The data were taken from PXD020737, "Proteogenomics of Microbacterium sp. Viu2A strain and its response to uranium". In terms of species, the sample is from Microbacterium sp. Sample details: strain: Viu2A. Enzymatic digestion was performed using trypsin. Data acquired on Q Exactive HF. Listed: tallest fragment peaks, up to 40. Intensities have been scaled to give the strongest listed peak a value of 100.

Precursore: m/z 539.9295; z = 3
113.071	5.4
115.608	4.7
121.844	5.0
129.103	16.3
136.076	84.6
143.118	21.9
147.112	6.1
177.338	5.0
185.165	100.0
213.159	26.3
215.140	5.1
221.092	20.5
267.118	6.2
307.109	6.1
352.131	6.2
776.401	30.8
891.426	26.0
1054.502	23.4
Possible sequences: {"VIYGMYDGGFRPDK": "90%"}
Modified residues: none | Elemental formula: C74H108N18O21S | Mass error: +0.6 ppm | Observed mass: 1616.767 Da | Stretches of unproven order: V1-I2, Y3-M5, G8-D13
Identified fragments: 129.103 y1-H2O; 136.076 imm. Y; 147.112 y1; 185.165 a2; 213.159 b2; 221.092 internal YG; 352.131 internal YGM; 776.401 y7; 891.426 y8; 1054.502 y9